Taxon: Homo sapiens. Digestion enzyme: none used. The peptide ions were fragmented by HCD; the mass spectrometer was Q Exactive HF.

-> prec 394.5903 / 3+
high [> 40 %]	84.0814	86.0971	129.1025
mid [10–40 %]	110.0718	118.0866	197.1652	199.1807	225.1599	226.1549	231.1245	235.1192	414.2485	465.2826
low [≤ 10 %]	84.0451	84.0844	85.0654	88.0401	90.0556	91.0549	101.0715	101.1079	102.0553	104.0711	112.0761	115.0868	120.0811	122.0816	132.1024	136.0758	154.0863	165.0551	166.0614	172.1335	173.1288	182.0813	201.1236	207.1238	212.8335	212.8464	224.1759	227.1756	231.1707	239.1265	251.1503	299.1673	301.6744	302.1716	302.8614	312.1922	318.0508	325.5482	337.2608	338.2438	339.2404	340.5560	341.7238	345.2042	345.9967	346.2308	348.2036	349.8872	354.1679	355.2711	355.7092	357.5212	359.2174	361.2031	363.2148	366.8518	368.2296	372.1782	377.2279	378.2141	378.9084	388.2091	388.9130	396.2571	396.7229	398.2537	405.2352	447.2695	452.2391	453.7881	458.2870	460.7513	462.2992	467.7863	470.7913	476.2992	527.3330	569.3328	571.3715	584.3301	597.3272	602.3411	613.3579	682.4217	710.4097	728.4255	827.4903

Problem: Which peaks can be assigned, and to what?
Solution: immonium K-NH3 (84.08) | immonium L/I (86.10) | a1 (101.11) | immonium H (110.07) | y1 (118.09) | b2-H2O (224.18) | b2-NH3 (225.16) | y2 (231.17) | y5++ (301.67) | b3-H2O (337.26) | b3-NH3 (338.24) | int(LPK) (339.24) | int(PHL) (348.20) | b3 (355.27) | int(PKH) (363.21) | y3 (368.23) | int(HPH) (372.18) | prec-NH3+++ (388.91) | y7++ (414.25) | y4-H2O (447.27) | y4 (465.28) | b8-NH3++ (467.79) | y8++ (470.79) | b8++ (476.30) | y9++ (527.33) | int(PKHPH) (597.33) | y5 (602.34) | int(PKHPHL) (710.41) | y7 (827.49)

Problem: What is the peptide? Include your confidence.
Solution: KLLPKHPHLV - 99%

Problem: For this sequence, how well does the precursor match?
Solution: Expected m/z 394.5888; deviation +3.9 ppm.